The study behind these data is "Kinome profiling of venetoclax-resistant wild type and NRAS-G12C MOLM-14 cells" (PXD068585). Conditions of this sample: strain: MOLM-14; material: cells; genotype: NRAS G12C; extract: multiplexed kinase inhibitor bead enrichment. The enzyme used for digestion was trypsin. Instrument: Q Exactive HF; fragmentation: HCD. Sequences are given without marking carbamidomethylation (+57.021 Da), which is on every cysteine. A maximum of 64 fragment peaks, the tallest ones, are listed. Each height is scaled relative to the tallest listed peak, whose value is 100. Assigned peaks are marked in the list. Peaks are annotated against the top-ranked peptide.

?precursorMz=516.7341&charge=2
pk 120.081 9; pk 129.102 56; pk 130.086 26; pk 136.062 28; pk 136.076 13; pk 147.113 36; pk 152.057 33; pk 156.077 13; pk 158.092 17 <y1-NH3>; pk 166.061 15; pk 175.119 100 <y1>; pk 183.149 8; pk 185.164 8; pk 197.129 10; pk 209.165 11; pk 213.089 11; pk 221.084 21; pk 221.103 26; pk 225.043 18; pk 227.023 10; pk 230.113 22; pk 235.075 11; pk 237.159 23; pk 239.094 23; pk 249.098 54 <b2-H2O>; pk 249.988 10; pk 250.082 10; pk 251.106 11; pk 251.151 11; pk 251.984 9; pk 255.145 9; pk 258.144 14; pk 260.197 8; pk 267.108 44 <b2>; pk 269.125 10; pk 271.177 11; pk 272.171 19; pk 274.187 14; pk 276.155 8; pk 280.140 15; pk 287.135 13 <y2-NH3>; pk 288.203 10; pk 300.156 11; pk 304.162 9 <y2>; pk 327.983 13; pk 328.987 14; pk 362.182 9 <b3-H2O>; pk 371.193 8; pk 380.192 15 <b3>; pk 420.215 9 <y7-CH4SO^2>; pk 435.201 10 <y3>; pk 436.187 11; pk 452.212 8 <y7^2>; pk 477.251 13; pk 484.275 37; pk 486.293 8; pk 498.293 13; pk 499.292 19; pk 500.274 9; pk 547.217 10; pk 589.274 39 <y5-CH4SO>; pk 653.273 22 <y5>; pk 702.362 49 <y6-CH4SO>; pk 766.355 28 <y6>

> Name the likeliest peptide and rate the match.
EHLAM(+15.99)MER, probability 95%

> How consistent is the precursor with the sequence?
The calculated m/z is 516.7337, so the error is +0.8 ppm.

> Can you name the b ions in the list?
b2 and b3.

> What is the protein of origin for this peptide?
Dual specificity protein kinase CLK1 (CLK1, P49759), residues 386 to 393 (not unique: other genes encoding it, 2).